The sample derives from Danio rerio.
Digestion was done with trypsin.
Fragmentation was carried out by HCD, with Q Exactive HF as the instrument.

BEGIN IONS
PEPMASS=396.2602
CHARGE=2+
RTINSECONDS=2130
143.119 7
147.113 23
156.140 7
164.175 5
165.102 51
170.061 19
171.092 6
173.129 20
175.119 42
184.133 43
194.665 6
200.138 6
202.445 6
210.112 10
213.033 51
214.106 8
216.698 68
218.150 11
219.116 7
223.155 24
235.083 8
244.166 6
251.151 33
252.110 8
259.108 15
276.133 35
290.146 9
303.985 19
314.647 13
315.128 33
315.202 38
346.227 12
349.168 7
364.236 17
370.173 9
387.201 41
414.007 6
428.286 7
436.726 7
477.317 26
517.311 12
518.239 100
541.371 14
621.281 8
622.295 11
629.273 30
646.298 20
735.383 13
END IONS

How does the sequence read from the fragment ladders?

The precursor m/z of 396.2602 at charge 2+ translates to a neutral mass of 790.506 Da.

From the C-terminus, the y series, with water plus one proton (19.018) as its origin:
y1 147.113: +128.095 = K
y2 218.150: +71.037 = A
y3 315.202: +97.052 = P
y4 428.286: +113.084 = L/I
y5 541.371: +113.085 = L/I
Gap from the last y ion to MH+: 250.14 = possibly H + L/I

b series (read from the N-terminus; start 1.007, a proton):
b2 251.151: +250.144 = possibly H + L/I
b3 364.236: +113.085 = L/I
b4 477.317: +113.081 = L/I
Subtract the last b ion from the whole peptide (MH+, less water): 296.19 = a gap, left open

Combined: [250.144]LLPAK. These steps give only the mass of each gap. L is written for L/I.

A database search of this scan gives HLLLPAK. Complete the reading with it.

250.144 Da is HL, whose residues add up to 250.143.
Its calculated mass is 790.507 Da, and the precursor gives 790.506.

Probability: 0.98
Peaks accounted for: 147.113 [y(1)+]; 218.150 [y(2)+]; 315.202 [y(3)+]; 428.286 [y(4)+]; 541.371 [y(5)+]; 251.151 [b(2)+]; 364.236 [b(3)+]; 477.317 [b(4)+]; 200.138 [y(2)-H2O+]; 346.227 [b(3)-H2O+]; 223.155 [a(2)+]